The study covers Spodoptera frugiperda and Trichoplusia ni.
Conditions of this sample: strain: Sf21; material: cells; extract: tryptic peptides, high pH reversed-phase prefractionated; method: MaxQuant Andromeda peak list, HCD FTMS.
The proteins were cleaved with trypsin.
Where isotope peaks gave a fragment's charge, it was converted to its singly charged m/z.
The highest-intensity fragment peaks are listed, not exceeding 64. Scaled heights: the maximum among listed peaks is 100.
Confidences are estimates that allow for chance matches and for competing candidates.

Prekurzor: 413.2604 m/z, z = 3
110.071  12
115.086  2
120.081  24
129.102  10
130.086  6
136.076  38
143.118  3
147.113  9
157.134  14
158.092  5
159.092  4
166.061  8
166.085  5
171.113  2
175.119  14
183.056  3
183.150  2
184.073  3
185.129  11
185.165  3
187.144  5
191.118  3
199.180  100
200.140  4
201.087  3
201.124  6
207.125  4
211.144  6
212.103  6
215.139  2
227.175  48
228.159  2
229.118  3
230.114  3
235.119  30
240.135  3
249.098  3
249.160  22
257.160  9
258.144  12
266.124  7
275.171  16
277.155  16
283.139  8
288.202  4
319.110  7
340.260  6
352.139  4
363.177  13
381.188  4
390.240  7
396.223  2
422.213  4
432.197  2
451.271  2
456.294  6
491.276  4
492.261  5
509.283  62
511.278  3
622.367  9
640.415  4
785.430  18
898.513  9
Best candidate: ILLLYLPHQK
Reliability: confident, 99%
Modifications: none; Monoisotopic mass: 1236.7594 Da; Precursor error: -0.0 ppm; Intensity explained: 71%; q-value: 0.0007; Measured neutral mass: 1236.759 Da; Residues whose order the peaks leave open: P7-H8
Peak labels: 147.11 [y1], 275.17 [y2], 509.28 [y4], 622.37 [y5], 785.43 [y6], 898.51 [y7], 227.18 [b2], 340.26 [b3], 129.10 [y1-H2O], 130.09 [y1-NH3], 257.16 [y2-H2O], 258.14 [y2-NH3], 491.28 [y4-H2O], 492.26 [y4-NH3], 199.18 [a2], 183.15 [internal LP-CO], 207.13 [internal PH-CO], 211.14 [internal LP], 235.12 [internal PH], 249.16 [internal LY-CO], 266.12 [internal HQ], 277.16 [internal LY], 363.18 [internal PHQ], 390.24 [internal LLY], 110.07 [Imm-H], 136.08 [Imm-Y]